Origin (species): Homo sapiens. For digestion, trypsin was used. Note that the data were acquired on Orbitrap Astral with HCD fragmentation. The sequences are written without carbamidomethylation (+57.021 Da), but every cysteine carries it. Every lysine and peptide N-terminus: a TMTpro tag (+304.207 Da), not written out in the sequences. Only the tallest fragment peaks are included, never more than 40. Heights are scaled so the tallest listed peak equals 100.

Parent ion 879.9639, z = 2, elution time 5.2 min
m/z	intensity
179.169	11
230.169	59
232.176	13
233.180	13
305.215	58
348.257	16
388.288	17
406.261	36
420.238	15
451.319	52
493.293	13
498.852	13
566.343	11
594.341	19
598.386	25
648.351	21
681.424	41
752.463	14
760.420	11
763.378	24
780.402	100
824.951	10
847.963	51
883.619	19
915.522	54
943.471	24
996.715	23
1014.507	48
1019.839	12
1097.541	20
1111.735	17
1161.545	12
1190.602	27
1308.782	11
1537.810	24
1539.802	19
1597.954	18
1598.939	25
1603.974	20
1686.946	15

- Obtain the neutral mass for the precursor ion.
  1757.913 Da [(m/z − 1.00728) × 2].

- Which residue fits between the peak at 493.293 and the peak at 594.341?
  Observed difference: 101.048. Matching residue: threonine (T). Residue mass: 101.048.

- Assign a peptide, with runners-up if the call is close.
  TSTADYAM[+15.9949]FK, probability 99%

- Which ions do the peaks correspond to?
  y1 +K = 451.319, y2 +F = 598.386, b1 +T = 406.261, b2 +S = 493.293, b3 +T = 594.341, b5 +AD = 780.402, b6 +Y = 943.471, b7 +A = 1014.507, b8 +M[+15.9949] = 1161.545, y3-CH4SO = 681.424, y4-CH4SO = 752.463, y5-CH4SO = 915.522, b8-CH4SO = 1097.541, a3 = 566.343, p-CH4SO++ = 847.963, cleaved tag = 305.215